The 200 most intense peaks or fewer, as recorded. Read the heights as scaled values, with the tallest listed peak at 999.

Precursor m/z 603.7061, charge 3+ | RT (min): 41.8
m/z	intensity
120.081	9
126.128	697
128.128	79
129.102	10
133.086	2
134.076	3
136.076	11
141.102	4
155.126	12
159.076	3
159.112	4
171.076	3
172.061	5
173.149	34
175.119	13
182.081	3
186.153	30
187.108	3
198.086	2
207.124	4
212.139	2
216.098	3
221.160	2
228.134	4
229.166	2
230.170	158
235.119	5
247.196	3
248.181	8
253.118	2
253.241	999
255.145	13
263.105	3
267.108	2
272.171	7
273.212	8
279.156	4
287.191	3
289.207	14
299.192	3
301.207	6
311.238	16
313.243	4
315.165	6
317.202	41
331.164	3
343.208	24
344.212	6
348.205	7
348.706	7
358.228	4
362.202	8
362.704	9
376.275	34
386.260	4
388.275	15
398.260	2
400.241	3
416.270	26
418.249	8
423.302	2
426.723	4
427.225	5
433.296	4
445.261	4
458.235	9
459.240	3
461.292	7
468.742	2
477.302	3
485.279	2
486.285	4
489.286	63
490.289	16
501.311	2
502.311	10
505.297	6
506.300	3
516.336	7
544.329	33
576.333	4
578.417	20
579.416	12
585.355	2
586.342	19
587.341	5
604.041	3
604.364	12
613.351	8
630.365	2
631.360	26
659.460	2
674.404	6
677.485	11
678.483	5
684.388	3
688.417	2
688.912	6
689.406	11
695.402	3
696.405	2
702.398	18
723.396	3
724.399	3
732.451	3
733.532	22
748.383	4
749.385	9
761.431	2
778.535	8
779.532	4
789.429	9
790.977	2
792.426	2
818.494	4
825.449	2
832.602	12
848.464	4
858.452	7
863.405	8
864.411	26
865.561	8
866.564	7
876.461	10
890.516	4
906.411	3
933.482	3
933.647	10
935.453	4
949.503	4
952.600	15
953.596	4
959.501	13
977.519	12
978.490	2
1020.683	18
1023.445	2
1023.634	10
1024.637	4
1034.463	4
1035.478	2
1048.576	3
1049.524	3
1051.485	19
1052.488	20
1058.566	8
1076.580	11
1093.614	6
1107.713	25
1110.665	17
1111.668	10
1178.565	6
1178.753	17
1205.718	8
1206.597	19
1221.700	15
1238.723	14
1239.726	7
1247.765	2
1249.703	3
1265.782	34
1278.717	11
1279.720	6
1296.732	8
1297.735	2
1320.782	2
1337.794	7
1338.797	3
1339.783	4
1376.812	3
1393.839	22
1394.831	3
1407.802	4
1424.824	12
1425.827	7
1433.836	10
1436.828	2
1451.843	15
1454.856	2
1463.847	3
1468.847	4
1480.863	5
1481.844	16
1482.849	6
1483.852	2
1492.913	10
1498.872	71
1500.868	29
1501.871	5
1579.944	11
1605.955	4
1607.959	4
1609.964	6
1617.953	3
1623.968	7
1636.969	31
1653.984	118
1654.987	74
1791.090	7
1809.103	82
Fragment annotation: 376.28 = y1 +K[+229.1629], 733.53 = y2 +K[+229.1629], 832.60 = y3 +V, 933.65 = y4 +T, 1020.68 = y5 +S, 1107.71 = y6 +S, 1178.75 = y7 +A, 1265.78 = y8 +S, 1393.84 = y9 +Q, 1492.91 = y10 +V, 317.20 = b1 +[+229.1629]-S, 416.27 = b2 +V, 544.33 = b3 +Q, 631.36 = b4 +S, 702.40 = b5 +A, 789.43 = b6 +S, 876.46 = b7 +S, 1076.58 = b9 +TV, 1433.84 = b10 +K[+229.1629], 1247.77 = y8-H2O, 1376.81 = y9-NH3, 688.42 = y9-H2O^2+, 688.91 = y9-NH3^2+, 398.26 = b2-H2O, 613.35 = b4-H2O, 684.39 = b5-H2O, 858.45 = b7-H2O, 959.50 = b8-H2O, 1058.57 = b9-H2O, 289.21 = a1, 388.28 = a2, 516.34 = a3, 674.40 = a5, 761.43 = a6, 848.46 = a7, 1048.58 = a9, 1809.10 = parent, 230.17 = cleaved tag, 126.13 = tag reporter, 128.13 = tag reporter, 1394.83 = y9 isotope
Candidates, best first:
* [+229.1629]-SVQSASSTVK[+229.1629]K[+229.1629] | 0.99
PTMs: a TMT 6/10/11-plex tag on the N-terminus, a TMT 6/10/11-plex tag on K10 and a TMT 6/10/11-plex tag on K11 | Molecular formula: C70[13C]12H144N17[15N]3O24 | Mass error: -0.6 ppm

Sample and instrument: The material is from Homo sapiens. The study searches for MHC class I-presented tumor-specific antigens in colorectal cancer using a proteogenomic approach with personalized RNA-seq databases. Immunopeptidomes were profiled from colorectal cancer cell lines (four TMT-multiplexed technical replicates per line) and from patient tumors with matched normal adjacent tissue multiplexed in one run per patient. Sample conditions: material: colon tissue (tumor and matched normal adjacent tissue); clinical group: colorectal cancer patient; extract: MHC class I immunoprecipitation (W6/32); tmt channels: normal adjacent tissue (126) and tumor (127N). enzyme=trypsin. These spectra were measured on Orbitrap Exploris 480.